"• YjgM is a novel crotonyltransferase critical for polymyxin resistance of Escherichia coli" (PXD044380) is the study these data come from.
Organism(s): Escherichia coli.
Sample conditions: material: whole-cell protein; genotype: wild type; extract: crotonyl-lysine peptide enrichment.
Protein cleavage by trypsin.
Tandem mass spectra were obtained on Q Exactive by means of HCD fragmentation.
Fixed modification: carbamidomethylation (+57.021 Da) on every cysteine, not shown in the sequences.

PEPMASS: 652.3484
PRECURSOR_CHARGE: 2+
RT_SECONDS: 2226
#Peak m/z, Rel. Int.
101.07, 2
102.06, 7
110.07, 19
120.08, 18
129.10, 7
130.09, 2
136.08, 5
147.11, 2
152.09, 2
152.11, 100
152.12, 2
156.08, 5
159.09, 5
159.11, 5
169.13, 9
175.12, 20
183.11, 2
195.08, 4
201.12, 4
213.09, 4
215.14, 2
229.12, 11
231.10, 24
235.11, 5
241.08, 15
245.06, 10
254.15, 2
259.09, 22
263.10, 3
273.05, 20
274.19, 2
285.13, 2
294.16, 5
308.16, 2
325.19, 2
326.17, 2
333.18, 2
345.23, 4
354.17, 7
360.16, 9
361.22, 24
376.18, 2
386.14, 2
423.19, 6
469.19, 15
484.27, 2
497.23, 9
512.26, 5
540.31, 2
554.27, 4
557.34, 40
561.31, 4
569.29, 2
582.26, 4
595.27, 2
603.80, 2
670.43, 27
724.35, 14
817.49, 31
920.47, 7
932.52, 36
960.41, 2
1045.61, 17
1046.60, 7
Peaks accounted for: 175.12 y1 +R; 274.19 y2 +V; 361.22 y3 +S; 557.34 y4 +K[+68.0262]; 670.43 y5 +L; 817.49 y6 +F; 932.52 y7 +D; 1045.61 y8 +L; 259.09 b2 +EE; 540.31 y4-NH3; 241.08 b2-H2O; 354.17 b3-H2O; 469.19 b4-H2O; 102.06 a1; 231.10 a2; 201.12 LD-CO internal; 229.12 LD internal; 235.11 DF-CO internal; 263.10 DF internal; 376.18 LDF internal; 120.08 imm(F)
ID: EELDFLK[+68.0262]SVR
P(correct): 0.99
Precursor mass error: +0.2 ppm
Bond coverage: 8 of 9
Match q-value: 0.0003
Species: Escherichia coli
Precursor neutral mass: 1302.682 Da